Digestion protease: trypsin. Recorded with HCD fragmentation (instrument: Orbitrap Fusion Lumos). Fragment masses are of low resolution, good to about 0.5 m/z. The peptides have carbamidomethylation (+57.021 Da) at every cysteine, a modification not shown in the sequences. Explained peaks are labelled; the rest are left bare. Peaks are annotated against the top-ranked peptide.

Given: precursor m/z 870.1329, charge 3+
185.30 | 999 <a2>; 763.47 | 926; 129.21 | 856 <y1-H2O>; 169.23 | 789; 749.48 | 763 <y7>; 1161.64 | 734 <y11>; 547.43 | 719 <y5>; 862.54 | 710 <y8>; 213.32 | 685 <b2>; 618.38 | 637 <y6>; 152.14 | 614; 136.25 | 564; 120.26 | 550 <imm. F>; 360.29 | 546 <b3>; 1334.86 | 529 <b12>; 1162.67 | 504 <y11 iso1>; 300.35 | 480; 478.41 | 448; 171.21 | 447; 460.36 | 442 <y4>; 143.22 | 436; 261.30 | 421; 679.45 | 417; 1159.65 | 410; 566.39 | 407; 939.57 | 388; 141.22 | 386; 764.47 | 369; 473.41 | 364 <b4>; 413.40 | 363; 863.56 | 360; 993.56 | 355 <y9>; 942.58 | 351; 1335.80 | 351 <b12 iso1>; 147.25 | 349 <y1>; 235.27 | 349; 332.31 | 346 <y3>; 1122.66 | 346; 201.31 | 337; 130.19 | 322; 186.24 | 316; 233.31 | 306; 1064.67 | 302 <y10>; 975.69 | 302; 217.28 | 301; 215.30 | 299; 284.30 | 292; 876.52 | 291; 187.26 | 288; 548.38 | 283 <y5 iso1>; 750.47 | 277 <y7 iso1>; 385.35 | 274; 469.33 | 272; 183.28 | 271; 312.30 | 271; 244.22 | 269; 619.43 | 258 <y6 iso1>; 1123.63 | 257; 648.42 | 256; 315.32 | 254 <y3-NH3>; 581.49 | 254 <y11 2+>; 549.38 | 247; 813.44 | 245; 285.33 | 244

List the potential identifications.
VIFLVPHGWAVDIPAMLMASQGQK
Confidence in the match: 99%

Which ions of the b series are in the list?
b2, b3, b4 and b12.

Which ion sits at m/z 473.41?
Identity of m/z 473.41: b4 - the first 4 residues (VIFL), charge 1+.

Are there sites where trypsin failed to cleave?
No missed cleavages.